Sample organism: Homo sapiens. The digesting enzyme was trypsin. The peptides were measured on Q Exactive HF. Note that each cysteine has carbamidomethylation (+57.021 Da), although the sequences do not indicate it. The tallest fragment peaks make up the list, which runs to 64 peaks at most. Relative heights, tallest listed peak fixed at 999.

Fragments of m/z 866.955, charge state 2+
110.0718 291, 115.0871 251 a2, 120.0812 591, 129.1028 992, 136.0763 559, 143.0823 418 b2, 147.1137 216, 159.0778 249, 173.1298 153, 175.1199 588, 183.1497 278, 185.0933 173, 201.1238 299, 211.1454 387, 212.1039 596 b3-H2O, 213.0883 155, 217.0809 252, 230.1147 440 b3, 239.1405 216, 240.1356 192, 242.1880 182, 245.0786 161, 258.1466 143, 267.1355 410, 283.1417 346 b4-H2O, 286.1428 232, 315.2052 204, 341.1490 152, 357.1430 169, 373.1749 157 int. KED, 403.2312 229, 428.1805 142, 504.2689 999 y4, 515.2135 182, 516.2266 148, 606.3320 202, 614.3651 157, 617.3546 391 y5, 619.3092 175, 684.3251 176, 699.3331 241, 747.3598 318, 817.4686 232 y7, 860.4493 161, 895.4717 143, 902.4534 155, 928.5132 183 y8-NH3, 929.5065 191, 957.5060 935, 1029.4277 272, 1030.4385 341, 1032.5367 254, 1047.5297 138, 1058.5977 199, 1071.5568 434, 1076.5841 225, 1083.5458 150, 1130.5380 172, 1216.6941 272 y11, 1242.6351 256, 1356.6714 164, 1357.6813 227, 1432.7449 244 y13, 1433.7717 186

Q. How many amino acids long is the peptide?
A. Peptide length = 17 residues.

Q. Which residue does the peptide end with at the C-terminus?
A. Leucine or isoleucine (L/I).

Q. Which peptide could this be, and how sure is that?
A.
1. AASASESALQTVIKEDL (99%)